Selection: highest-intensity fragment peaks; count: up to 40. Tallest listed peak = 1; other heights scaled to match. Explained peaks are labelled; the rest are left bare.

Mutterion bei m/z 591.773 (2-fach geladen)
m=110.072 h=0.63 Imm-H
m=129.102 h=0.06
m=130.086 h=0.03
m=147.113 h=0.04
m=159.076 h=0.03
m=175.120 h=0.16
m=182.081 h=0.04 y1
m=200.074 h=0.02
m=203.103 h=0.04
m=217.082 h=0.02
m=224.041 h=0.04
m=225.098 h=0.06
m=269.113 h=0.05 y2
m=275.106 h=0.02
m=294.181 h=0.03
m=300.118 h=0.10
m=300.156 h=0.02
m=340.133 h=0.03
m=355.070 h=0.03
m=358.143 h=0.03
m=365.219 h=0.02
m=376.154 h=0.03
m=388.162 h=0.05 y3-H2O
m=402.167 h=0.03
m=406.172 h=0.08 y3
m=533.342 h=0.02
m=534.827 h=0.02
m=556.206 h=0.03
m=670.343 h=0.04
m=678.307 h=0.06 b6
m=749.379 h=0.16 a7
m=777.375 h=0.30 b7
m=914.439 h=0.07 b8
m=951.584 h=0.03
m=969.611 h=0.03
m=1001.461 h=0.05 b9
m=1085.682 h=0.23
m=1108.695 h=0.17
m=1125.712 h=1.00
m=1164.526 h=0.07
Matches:
1. RGMMTTVHSY	75%

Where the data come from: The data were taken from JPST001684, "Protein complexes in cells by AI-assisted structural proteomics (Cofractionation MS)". The analysed material came from Bacillus subtilis subsp. subtilis str. 168. Experimental condition: strain: 168. Proteolysis: trypsin. Note that the instrument was Q Exactive.